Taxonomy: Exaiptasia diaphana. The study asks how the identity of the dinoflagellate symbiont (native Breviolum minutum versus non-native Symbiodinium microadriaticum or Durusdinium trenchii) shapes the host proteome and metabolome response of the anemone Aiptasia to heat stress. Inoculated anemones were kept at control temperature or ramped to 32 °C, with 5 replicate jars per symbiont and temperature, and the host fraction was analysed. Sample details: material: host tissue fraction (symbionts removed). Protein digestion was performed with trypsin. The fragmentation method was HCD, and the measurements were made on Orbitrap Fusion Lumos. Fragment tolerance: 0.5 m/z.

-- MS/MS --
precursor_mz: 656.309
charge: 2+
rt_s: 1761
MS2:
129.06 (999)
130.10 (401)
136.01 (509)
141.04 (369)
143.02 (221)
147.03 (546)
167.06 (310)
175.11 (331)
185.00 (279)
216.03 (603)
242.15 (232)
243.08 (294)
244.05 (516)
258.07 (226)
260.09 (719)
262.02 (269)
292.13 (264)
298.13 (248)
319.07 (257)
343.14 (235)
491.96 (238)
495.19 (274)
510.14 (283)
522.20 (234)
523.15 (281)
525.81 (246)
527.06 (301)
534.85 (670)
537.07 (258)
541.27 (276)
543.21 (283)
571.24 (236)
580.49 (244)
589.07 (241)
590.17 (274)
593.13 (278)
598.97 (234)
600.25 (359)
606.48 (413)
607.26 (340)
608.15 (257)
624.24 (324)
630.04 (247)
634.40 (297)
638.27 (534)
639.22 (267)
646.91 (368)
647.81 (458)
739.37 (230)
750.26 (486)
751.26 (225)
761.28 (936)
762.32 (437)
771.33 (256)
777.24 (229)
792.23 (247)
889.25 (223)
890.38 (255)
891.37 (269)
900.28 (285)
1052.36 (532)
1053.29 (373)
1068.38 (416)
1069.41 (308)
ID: (cam)-DAPAETEPEAPK (40%); or D(cam)APAETEPEAPK (25%)
The doubt is over which residue is modified.
What each peak is (top candidate):
y1+: 147.03
y5+: 541.27
y7+: 771.33
y8+: 900.28
y10++: 534.85
y1-H2O+: 129.06
y3-NH3+: 298.13
b5-H2O+: 523.15
b6-H2O+: 624.24
a2+: 216.03
b2+ or y2+: 244.05
y10+ or b10+: 1068.38
parent-H2O++: 646.91